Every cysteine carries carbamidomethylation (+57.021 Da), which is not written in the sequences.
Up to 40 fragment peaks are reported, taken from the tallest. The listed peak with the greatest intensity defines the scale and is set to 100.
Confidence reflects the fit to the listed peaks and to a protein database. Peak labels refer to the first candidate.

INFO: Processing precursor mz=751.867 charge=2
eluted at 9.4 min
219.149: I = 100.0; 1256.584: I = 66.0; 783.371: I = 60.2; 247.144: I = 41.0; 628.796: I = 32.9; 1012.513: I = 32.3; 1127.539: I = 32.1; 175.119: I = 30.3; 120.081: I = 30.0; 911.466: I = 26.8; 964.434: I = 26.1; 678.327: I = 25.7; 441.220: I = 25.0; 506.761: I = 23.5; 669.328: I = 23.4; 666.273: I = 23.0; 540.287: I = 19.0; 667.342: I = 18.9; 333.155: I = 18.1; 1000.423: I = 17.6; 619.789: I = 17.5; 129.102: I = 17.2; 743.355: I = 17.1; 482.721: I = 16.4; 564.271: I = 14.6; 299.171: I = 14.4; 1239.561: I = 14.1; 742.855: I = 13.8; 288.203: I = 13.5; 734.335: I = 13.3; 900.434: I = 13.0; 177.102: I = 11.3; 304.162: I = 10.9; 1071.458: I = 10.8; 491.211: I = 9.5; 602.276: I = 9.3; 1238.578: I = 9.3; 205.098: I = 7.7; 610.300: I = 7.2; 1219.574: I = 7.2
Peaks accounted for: a2 = 219.149, y10 = 1256.584, y6 = 783.371, b2 = 247.144, y10++ = 628.796, y8 = 1012.513, y9 = 1127.539, y1 = 175.119, immonium F = 120.081, y7 = 911.466, y11++ = 678.327, y3 = 441.220, y8++ = 506.761, y5 = 669.328, y4 = 540.287, y10-H2O++ = 619.789, precursor-NH3++ = 743.355, y9++ = 564.271, y10-NH3 = 1239.561, precursor-H2O++ = 742.855, y2 = 304.162, b4 = 491.211, y10-H2O = 1238.578
Candidate peptides: {"FVEDTKNEVHER": "99%"}
Modifications: none | Molecular formula: C64H99N19O23 | Share of listed intensity explained: 73% | Bond coverage: 11 of 11 | Source protein: Carbonyl reductase (NADPH) (CBR3, Q0VC97) | Residues: 175-186 | Taxon: Bos taurus | Stretches of unproven order: none

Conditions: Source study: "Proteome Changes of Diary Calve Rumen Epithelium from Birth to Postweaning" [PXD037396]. Sample organism: Bos taurus. Sample conditions: strain: Holstein; material: rumen epithelium. The protease used was trypsin. Peptides were fragmented with HCD and the spectra were recorded on Q Exactive HF.